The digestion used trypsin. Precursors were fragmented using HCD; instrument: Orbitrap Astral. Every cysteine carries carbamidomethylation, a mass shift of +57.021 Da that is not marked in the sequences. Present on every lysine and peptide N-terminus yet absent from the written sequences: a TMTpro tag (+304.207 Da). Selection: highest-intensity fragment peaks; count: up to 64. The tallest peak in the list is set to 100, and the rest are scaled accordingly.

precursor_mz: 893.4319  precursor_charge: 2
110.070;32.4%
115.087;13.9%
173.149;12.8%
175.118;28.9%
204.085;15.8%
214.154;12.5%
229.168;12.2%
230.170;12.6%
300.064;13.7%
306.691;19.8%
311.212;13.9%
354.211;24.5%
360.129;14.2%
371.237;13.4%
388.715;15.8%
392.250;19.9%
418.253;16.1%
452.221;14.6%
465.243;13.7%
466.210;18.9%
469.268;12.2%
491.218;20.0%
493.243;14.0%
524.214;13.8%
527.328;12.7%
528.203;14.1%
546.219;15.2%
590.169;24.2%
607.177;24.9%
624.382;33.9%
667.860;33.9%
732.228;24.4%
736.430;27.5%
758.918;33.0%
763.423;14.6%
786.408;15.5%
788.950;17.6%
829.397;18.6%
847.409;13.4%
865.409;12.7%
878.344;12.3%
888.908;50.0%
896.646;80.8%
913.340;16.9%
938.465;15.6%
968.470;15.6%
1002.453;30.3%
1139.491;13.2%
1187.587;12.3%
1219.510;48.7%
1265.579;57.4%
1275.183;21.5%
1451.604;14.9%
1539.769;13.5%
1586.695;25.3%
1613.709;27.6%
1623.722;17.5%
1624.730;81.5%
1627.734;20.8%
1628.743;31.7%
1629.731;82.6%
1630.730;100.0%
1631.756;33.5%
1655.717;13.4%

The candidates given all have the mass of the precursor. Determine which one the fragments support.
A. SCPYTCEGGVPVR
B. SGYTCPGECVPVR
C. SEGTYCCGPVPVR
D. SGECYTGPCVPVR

C, namely SEGTYCCGPVPVR. The number of matched b and y ions is 4 for A, 3 for B, 7 for C and 4 for D.

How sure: firm, 99%
Peak annotations:
175.118 y1
371.237 y3
624.382 y6
1265.579 y11
392.250 b1
1002.453 b6
1219.510 b8
354.211 y3-NH3